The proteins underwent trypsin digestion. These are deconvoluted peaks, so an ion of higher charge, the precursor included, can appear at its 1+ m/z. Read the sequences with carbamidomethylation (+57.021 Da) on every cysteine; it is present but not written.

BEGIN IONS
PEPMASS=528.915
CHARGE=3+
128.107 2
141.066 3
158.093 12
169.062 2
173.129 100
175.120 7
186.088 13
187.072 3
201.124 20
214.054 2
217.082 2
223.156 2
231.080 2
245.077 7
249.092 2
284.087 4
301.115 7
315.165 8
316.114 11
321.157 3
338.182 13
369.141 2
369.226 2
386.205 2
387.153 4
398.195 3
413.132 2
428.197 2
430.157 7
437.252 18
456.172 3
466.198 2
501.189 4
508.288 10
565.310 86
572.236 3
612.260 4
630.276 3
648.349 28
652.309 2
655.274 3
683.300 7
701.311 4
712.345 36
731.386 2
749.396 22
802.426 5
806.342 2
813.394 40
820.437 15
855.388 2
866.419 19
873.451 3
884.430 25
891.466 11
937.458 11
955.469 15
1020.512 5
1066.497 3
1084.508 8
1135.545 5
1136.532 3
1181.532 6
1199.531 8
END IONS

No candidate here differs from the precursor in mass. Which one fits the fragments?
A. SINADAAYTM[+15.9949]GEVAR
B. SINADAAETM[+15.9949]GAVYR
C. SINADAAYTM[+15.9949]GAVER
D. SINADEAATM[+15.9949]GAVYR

Answer: D

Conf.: confident, 99%
Annotated peaks: {"y1": 175.120, "y2": 338.182, "y3": 437.252, "y4": 508.288, "y5": 565.310, "y6": 712.345, "y7": 813.394, "y8": 884.430, "y9": 955.469, "y10": 1084.508, "y11": 1199.531, "b2": 201.124, "b3": 315.165, "b4": 386.205, "b6": 630.276, "b7": 701.311, "y1-NH3": 158.093, "y2-NH3": 321.157, "y6-CH4SO": 648.349, "y7-CH4SO": 749.396, "y7-H2O 2+": 398.195, "y8-CH4SO": 820.437, "y8-H2O": 866.419, "y9-CH4SO": 891.466, "y9-H2O": 937.458, "y10-CH4SO": 1020.512, "y10-H2O": 1066.497, "y11-CH4SO": 1135.545, "y11-H2O": 1181.532, "b6-H2O": 612.260, "b7-H2O": 683.300, "b9-H2O": 855.388, "a2": 173.129, "internal-NA": 186.088, "internal-AD": 187.072, "internal-DE-CO": 217.082, "internal-TM[+15.9949]-H2O": 231.080, "internal-DE": 245.077, "internal-TM[+15.9949]": 249.092, "internal-NAD": 301.115, "internal-ADE": 316.114, "internal-ADEA": 387.153, "internal-NADE": 430.157}